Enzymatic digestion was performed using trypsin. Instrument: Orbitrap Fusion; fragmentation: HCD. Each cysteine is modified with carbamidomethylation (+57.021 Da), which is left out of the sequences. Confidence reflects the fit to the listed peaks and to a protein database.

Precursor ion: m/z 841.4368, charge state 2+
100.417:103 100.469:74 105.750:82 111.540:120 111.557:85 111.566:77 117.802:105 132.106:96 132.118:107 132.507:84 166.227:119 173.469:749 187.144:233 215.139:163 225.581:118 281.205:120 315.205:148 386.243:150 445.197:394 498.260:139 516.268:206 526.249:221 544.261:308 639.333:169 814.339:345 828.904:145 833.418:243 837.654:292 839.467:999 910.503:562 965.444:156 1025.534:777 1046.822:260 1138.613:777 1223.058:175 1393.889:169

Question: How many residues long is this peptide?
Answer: It contains 16 residues.

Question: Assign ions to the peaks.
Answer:
- 839.467: y8
- 1025.534: y10
- 1138.613: y11
- 910.503: y9
- 445.197: b4
- 544.261: b5
- 187.144: a2
- 526.249: b5-H2O
- 516.268: a5
- 639.333: b6-H2O
- 215.139: b2
- 386.243: y4
- 315.205: y3

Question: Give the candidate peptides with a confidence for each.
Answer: TLDDVLDAPIDQAPAK, probability 0.99

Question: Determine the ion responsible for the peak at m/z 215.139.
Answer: m/z 215.139 is assigned as b2, that is, the first 2 residues (TL), charge 1+.